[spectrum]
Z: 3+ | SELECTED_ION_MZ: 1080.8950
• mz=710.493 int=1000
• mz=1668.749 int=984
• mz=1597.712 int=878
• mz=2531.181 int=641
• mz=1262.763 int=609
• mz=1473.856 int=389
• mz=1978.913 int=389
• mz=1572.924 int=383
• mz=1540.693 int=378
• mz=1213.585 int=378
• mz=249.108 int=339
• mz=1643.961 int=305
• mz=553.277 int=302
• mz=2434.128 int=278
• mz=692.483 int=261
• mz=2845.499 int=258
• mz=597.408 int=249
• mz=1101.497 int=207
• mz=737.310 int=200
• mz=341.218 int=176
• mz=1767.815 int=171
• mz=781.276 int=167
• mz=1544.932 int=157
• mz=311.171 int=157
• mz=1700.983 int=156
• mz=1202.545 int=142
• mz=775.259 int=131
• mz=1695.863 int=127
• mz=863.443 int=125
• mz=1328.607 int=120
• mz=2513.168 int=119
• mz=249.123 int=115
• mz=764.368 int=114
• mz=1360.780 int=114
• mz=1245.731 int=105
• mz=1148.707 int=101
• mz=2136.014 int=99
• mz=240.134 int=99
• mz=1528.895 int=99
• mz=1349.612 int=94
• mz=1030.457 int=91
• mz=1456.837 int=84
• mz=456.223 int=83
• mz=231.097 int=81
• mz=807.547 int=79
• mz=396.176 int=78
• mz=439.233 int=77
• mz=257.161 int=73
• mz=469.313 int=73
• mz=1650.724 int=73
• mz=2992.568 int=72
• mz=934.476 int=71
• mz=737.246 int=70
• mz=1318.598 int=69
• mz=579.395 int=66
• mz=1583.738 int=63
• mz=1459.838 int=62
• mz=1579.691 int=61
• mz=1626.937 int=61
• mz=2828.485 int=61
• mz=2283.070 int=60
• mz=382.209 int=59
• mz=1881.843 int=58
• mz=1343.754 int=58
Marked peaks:
249.108 → y2
396.176 → y3
1213.585 → y10
1328.607 → y11
1540.693 → y13
1597.712 → y14
1668.749 → y15
1767.815 → y16
1881.843 → y17
1978.913 → y18
2434.128 → y22
2531.181 → y23
341.218 → b3
469.313 → b4
597.408 → b5
710.493 → b6
807.547 → b7
1262.763 → b11
1473.856 → b13
1572.924 → b14
1643.961 → b15
1700.983 → b16
2845.499 → b26
2992.568 → b27
231.097 → y2-H2O
1579.691 → y14-H2O
1650.724 → y15-H2O
2513.168 → y23-H2O
579.395 → b5-H2O
692.483 → b6-H2O
1245.731 → b11-NH3
1456.837 → b13-NH3
1626.937 → b15-NH3
2828.485 → b26-NH3
1544.932 → a14
249.123 → int FT
257.161 → int QK
311.171 → int PNV
382.209 → int PNVA
439.233 → int PPPF
456.223 → int PPFN
553.277 → int PPPFN
Likeliest peptide: LVQKKIPPPFNPNVAGPDDIRNFDTAFTE
Posterior probability: 99%
Modified residues: none
Elemental formula: C148H226N38O44
Monoisotopic mass: 3239.6615 Da
Precursor error: +0.5 ppm
Share of listed intensity explained: 82%
Cleavages seen: 15 of 28
Protein match: Serine/threonine-protein kinase Sgk3 (SGK3, Q96BR1)
Cleavage: one end was not made by the enzyme

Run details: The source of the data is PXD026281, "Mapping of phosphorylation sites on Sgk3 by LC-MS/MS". The sample analysed here came from Homo sapiens. Sample conditions: strain: HEK 293T cells (expression host); material: purified recombinant Sgk3 protein; extract: GluC digest. The digest was prepared with Glu-C. Instrument for these spectra: Q Exactive. Note that fragments of known charge are reported as if singly charged.